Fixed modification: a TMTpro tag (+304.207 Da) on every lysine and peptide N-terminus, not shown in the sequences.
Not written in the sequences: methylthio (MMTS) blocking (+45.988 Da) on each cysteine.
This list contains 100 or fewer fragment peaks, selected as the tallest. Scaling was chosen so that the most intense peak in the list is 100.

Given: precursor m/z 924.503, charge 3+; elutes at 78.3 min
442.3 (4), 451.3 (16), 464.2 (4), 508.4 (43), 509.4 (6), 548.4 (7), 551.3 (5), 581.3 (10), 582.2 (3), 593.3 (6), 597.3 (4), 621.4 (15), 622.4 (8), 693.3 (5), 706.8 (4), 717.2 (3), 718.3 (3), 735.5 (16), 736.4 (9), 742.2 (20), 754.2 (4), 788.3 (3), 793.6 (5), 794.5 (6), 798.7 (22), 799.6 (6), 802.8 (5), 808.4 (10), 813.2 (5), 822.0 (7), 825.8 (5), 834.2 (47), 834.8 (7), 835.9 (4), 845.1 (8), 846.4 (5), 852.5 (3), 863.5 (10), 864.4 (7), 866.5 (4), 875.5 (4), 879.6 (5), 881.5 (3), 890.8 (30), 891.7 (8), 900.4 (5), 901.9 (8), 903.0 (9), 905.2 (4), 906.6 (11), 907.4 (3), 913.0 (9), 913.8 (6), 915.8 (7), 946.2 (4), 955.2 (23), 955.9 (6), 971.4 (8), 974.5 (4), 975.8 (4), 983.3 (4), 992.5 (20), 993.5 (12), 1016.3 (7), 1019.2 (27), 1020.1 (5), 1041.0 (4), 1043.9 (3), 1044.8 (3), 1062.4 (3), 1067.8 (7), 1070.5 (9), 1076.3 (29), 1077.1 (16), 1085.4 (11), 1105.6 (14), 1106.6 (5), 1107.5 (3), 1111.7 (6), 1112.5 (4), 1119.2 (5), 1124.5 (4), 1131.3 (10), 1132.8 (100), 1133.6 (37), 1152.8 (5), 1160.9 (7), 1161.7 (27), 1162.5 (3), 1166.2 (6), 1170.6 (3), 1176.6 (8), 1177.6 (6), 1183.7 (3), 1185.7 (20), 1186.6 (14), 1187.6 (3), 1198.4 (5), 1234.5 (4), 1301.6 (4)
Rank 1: HPDVSMVDPEALAIEQNLGK, firm, 99%
Mods: only the fixed ones
Molecular formula: C109[13C]14H201N27[15N]4O38S
Calculated mass: 2770.4821 Da
Intensity explained: 53%
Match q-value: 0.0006
Species: Homo sapiens
Observed mass: 2770.487 Da
Order not fixed by the main ion series: P2-M6, P9-A11
Marked peaks:
442.3,b1
451.3,y1
508.4,y2
509.4,y2+i
621.4,y3
735.5,y4
736.4,y4+i
742.2,b11²⁺
798.7,b12²⁺
834.2,b13²⁺
863.5,y5
890.8,b14²⁺
955.2,b15²⁺
971.4,b6
992.5,y6
993.5,y6+i
1019.2,b16²⁺
1070.5,b7
1076.3,b17²⁺
1105.6,y7
1106.6,y7+i
1132.8,b18²⁺
1176.6,y8
1177.6,y8+i
1185.7,b8
1186.6,b8+i

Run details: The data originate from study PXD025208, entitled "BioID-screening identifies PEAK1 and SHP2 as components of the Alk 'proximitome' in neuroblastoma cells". Organism of origin: Homo sapiens. Protease used: trypsin. Fragmentation was carried out by CID, with Orbitrap Fusion Lumos as the instrument. Fragment tolerance: 0.5 m/z.